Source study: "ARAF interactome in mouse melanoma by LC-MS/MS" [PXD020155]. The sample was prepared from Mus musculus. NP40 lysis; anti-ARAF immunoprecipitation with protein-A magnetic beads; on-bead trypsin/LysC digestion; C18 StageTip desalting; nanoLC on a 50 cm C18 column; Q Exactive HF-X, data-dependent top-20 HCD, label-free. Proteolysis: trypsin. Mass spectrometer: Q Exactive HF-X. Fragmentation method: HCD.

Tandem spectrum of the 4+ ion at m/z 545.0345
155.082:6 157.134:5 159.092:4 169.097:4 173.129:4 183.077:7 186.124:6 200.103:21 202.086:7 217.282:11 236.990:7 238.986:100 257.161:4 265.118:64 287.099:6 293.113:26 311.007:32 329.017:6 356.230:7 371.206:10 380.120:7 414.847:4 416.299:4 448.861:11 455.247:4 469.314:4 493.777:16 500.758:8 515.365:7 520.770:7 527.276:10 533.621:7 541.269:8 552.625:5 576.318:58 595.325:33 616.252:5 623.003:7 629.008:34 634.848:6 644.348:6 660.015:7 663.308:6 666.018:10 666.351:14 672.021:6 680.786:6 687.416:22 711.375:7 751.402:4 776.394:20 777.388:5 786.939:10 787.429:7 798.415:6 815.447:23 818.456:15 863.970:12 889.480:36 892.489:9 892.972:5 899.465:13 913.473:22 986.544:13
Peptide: YETGPGGTSRGKPAMGDVLRK [99%]
PTMs: none
Elemental formula: C92H153N29O30S
Precursor mass error: +1.4 ppm
Explained intensity: 42%
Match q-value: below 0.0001
Observed mass: 2176.109 Da
Residues the ladder does not order: G7-K12, P13-A14, G16-D17, L19-K21
Labelled peaks:
int GP: 155.082
int PA: 169.097
int GK: 186.124
a2: 265.118
b2: 293.113
y3: 416.299
y9(2+): 493.777
y4: 515.365
y17(3+): 576.318
y18(3+): 595.325
y19(3+): 629.008
y20(3+): 672.021
y6: 687.416
y15(2+): 786.939
y16(2+): 815.447
y7: 818.456
y17(2+): 863.970
y18(2+): 892.489
y9: 986.544